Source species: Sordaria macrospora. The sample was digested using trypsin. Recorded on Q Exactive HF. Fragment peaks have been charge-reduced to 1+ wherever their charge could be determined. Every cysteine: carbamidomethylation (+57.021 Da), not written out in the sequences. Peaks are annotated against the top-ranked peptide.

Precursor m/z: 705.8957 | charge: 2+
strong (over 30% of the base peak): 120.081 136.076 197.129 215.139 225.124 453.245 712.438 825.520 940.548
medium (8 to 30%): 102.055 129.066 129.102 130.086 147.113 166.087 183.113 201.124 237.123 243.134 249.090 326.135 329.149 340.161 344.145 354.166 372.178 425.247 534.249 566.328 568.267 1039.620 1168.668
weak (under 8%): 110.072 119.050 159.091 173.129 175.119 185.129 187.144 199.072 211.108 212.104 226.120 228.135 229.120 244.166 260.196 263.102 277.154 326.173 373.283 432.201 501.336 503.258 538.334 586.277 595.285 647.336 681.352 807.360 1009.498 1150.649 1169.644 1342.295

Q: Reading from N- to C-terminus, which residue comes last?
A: K (lysine).

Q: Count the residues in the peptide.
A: 12 amino acid residues.

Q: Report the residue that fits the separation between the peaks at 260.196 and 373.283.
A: Subtraction gives 113.087, which matches the residue mass of leucine or isoleucine (L/I) (113.084).

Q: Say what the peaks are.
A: 147.11 is y1 +K | 260.20 is y2 +I | 373.28 is y3 +L | 501.34 is y4 +Q | 712.44 is y6 +PN | 825.52 is y7 +L | 940.55 is y8 +D | 1039.62 is y9 +V | 1168.67 is y10 +E | 243.13 is b2 +EI | 372.18 is b3 +E | 586.28 is b5 +VD | 129.10 is y1-H2O | 130.09 is y1-NH3 | 1150.65 is y10-H2O | 225.12 is b2-H2O | 354.17 is b3-H2O | 568.27 is b5-H2O | 681.35 is b6-H2O | 102.06 is a1 | 215.14 is a2 | 201.12 is internal EV-CO | 211.11 is internal EV-H2O | 212.10 is internal PN | 229.12 is internal EV | 326.14 is internal EVD-H2O | 326.17 is internal DLP | 340.16 is internal PNQ | 344.15 is internal EVD | 453.25 is internal LPNQ | 566.33 is internal PNQLI

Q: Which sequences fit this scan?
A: EIEVDLPNQLIK
P(correct): 99%

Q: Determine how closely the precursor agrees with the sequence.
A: Error +0.2 ppm vs. calculated m/z 705.8956.

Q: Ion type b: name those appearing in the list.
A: b2, b3 and b5.

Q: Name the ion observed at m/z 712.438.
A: m/z 712.438 is labelled y6, which refers to the last 6 residues (PNQLIK), charge 1+.